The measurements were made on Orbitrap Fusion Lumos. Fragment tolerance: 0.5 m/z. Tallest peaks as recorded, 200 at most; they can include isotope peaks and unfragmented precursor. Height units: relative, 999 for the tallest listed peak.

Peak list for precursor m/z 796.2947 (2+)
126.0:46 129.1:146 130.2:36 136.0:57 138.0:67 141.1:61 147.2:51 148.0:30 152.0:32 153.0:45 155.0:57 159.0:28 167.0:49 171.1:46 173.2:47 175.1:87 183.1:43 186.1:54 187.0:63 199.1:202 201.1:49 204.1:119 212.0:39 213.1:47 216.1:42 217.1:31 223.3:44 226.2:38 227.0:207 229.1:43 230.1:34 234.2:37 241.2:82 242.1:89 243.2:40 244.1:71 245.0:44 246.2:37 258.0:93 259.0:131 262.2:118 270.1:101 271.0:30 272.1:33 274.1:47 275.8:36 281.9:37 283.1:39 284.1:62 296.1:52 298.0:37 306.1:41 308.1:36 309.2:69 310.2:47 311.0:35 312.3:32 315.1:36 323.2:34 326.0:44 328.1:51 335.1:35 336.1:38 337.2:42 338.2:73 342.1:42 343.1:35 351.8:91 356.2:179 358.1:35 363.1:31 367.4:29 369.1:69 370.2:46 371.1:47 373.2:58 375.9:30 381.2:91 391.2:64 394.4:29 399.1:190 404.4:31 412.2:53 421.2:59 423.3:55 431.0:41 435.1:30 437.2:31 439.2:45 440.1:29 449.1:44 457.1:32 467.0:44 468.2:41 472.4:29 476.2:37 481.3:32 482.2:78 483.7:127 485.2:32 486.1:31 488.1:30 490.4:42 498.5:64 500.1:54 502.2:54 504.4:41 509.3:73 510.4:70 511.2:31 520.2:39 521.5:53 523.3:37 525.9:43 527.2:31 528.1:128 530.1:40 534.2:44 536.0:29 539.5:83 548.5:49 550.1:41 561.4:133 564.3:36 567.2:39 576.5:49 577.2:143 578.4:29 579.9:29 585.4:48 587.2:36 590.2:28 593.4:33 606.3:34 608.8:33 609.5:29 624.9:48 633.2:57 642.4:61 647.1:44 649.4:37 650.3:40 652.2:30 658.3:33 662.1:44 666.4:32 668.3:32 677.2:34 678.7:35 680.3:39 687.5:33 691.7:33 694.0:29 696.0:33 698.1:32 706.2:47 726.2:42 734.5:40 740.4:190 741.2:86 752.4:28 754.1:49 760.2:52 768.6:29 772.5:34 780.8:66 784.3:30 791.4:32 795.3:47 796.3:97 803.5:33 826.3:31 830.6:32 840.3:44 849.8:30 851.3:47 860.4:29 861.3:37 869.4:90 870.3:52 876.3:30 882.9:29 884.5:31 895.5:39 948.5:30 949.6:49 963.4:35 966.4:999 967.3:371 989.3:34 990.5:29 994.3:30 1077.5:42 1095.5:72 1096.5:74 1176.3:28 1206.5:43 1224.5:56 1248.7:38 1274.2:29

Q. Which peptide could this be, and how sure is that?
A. AS[+79.9663]EEEPEYGEESR, 99%

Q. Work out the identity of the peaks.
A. imm. Y = 136.0; b2-H3PO4 = 141.1; y1 = 175.1; y2 = 262.2; b3-H3PO4 = 270.1; y3 = 391.2; b4-H3PO4 = 399.1; y8++ = 483.7; y4 = 520.2; b5-H3PO4 = 528.1; y5 = 577.2; y5 isotope = 578.4; y6 = 740.4; y6 isotope = 741.2; y7-H2O = 851.3; y7 = 869.4; y7 isotope = 870.3; y8-H2O = 948.5; y8 = 966.4; y8 isotope = 967.3; y9-H2O = 1077.5; y9 = 1095.5; y10-H2O = 1206.5; y10 = 1224.5

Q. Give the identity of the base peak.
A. For m/z 966.4, the assignment is y8: the last 8 residues (PEYGEESR), charge 1+.

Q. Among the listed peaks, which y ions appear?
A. y1, y2, y3, y4, y5, y6, y7, y8, y9 and y10.